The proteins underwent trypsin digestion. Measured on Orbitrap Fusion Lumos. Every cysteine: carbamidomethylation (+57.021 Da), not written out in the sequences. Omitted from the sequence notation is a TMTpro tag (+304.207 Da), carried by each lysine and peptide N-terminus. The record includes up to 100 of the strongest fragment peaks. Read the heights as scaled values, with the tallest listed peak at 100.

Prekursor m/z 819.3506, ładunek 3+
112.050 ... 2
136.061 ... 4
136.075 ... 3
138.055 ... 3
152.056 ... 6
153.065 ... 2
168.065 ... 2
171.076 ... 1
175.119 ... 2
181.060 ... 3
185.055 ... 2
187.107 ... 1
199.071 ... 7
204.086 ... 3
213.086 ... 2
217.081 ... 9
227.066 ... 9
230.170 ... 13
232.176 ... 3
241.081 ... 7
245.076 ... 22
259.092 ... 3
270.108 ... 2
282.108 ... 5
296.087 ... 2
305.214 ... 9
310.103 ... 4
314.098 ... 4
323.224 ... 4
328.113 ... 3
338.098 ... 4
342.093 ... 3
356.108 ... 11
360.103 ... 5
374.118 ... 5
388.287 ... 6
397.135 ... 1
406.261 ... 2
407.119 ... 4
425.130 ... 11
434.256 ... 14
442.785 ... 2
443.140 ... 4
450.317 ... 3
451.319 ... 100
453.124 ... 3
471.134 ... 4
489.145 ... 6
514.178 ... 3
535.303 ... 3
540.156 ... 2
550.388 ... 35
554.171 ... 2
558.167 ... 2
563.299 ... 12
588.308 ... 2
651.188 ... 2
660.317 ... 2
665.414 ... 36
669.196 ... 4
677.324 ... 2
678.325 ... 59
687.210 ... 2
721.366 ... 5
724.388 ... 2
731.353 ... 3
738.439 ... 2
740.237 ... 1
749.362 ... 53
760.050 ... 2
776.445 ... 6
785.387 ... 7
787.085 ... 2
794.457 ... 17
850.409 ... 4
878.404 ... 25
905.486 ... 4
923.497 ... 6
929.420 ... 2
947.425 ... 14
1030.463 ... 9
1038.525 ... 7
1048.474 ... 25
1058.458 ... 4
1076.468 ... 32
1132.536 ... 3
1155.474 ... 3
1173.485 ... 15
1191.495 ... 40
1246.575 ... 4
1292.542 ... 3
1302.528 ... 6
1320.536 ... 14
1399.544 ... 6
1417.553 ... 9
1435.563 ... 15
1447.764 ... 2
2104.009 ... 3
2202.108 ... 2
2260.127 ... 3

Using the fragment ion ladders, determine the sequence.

The neutral mass is 2455.030 Da for the 3+ precursor at m/z 819.3506.

The y series goes from the C-terminus, and its starting value is water plus a proton (19.018):
y1 451.319: +432.301 = K(+304.21)
y2 550.388: +99.069 = V
y3 665.414: +115.026 = D
y4 794.457: +129.043 = E
y5 923.497: +129.040 = E
y6 1038.525: +115.028 = D
End of the y ladder to MH+: 1417.51 = a gap, not read here

The b ladder begins at 1.007 (a proton) and is read from the N-terminus:
b1 434.256: +433.249 = E with the terminal +304.21
b2 563.299: +129.043 = E
b3 678.325: +115.026 = D
b4 749.362: +71.037 = A
b5 878.404: +129.042 = E

The complement of y 1038.525 lies 540.12 from b 878.404: a gap, not read here

Reading, N- to C-terminus: EEDAE<540.12>DEEDVK (unresolved stretches are given as masses).

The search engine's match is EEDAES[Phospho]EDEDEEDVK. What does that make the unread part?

S[Phospho]EDE accounts for the 540.12 gap (calc. 540.110).
Peptide mass: 2455.030 Da (calculated).

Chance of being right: 0.99
Annotated peaks: y1 = 451.319; y2 = 550.388; y3 = 665.414; y4 = 794.457; y5 = 923.497; y6 = 1038.525; b1 = 434.256; b2 = 563.299; b3 = 678.325; b4 = 749.362; b5 = 878.404; y4-H2O = 776.445; y5-H2O = 905.486; b3-H2O = 660.317; b4-H2O = 731.353; b6-H3PO4 = 947.425; b7-H3PO4 = 1076.468; b8-H3PO4 = 1191.495; b9-H3PO4 = 1320.536; b10-H3PO4 = 1435.563; a1 = 406.261; a2 = 535.303; a4 = 721.366; a5 = 850.409; int ED-CO = 217.081; int ED-H2O = 227.066; int EE-H2O = 241.081; int ED = 245.076; int EE = 259.092; int DED-H2O = 342.093; int EDE-H2O = 356.108; int DED = 360.103; int EDE = 374.118; int EDED = 489.145; whole tag = 305.214